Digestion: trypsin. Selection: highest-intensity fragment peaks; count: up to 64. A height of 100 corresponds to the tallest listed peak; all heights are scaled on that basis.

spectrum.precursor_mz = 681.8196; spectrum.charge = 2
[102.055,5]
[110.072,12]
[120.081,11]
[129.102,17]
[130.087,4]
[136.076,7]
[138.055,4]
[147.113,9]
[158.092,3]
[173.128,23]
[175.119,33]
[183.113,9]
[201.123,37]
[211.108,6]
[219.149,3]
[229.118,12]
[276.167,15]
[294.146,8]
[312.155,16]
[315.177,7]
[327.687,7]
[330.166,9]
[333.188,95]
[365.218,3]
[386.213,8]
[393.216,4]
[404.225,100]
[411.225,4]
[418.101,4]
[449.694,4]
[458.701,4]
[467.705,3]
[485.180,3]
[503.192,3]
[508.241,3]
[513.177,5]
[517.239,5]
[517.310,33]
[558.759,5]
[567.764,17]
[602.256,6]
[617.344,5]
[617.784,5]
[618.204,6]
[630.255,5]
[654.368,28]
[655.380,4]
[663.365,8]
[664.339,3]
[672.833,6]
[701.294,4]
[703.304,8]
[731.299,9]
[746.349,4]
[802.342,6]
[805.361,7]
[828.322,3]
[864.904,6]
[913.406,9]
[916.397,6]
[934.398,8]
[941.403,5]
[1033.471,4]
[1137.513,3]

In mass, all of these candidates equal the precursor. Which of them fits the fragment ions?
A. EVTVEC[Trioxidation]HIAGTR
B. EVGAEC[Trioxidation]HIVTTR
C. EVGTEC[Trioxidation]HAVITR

Answer: A

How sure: 90%
Fragment ions:
| m/z | ion |
|---|---|
| 102.06 | a1 |
| 110.07 | imm. H |
| 158.09 | y1-NH3 |
| 175.12 | y1 |
| 201.12 | a2 |
| 211.11 | b2-H2O |
| 229.12 | b2 |
| 276.17 | y2 |
| 312.16 | b3-H2O |
| 315.18 | y3-H2O |
| 327.69 | y6²⁺ |
| 330.17 | b3 |
| 333.19 | y3 |
| 386.21 | y4-H2O |
| 404.23 | y4 |
| 411.23 | b4-H2O |
| 418.10 | int EC[Trioxidation]H |
| 458.70 | y8-H2O²⁺ |
| 467.71 | y8²⁺ |
| 517.24 | y9²⁺ |
| 517.31 | y5 |
| 558.76 | y10-H2O²⁺ |
| 567.76 | y10²⁺ |
| 654.37 | y6 |
| 805.36 | y7 |
| 828.32 | b7-H2O |
| 916.40 | y8-H2O |
| 934.40 | y8 |
| 941.40 | b8-H2O |
| 1033.47 | y9 |